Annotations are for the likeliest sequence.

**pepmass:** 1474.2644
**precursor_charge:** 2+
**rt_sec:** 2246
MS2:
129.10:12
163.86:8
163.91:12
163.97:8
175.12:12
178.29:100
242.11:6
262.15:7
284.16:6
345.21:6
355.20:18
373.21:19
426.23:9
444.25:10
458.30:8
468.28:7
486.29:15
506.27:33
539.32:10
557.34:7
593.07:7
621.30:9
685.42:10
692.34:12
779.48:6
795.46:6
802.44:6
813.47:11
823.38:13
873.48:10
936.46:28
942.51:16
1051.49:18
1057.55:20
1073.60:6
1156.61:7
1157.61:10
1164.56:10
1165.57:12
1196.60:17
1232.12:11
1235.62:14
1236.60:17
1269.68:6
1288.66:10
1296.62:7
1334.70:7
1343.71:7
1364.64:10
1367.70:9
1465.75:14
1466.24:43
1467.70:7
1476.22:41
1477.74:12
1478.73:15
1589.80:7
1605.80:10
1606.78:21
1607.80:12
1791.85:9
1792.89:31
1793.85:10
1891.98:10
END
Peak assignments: y1 +R at 175.12, y2 +S at 262.15, y4 +ML at 506.27, y5 +D at 621.30, y6 +A at 692.34, y7 +M at 823.38, y8 +I at 936.46, y9 +D at 1051.49, y10 +L at 1164.56, y11 +A at 1235.62, y12 +E at 1364.64, y13 +L at 1477.74, y14 +Q at 1605.80, b4 at 373.21, b5 +I at 486.29, b6 +A at 557.34, b7 +K at 685.42, b8 +Q at 813.47, b9 +E at 942.51, b10 +D at 1057.55, b11 +V at 1156.61, b25^2 at 1343.71, b3-H2O at 284.16, b4-H2O at 355.20, b5-H2O at 468.28, b6-H2O at 539.32, b8-H2O at 795.46, b25-H2O^2 at 1334.70, a4 at 345.21, a5 at 458.30, precursor-NH3^2 at 1465.75, y10 13C at 1165.57, precursor-NH3^2 13C at 1466.24, y13 13C at 1478.73
Proposed peptide: LTSAIAKQEDVSVQLEALDIMADMLSR (99%)
Modified residues: none
Mass error: +3.4 ppm
Cleavages seen: 21 of 26
Protein's organism: Mus musculus

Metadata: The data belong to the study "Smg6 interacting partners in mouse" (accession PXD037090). organism=Mus musculus. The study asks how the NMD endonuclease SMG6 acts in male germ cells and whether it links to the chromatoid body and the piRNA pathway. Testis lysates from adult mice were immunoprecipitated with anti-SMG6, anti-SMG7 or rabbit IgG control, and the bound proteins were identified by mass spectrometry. Adult mouse testis lysate in nondenaturing buffer; IP with anti-SMG6, anti-SMG7 or rabbit IgG on Dynabeads Protein G; washed; nanoLC (C18, 30 min gradient) Orbitrap MS with HCD data-dependent acquisition. Sample conditions: material: chromatoid body from testis; genotype: Smg6 germ-cell conditional knockout (Ngn3-Cre); extract: DDX4 immunoprecipitation (chromatoid body isolation). Protease used: trypsin. Mass spectrometer LTQ Orbitrap Elite, fragmentation HCD.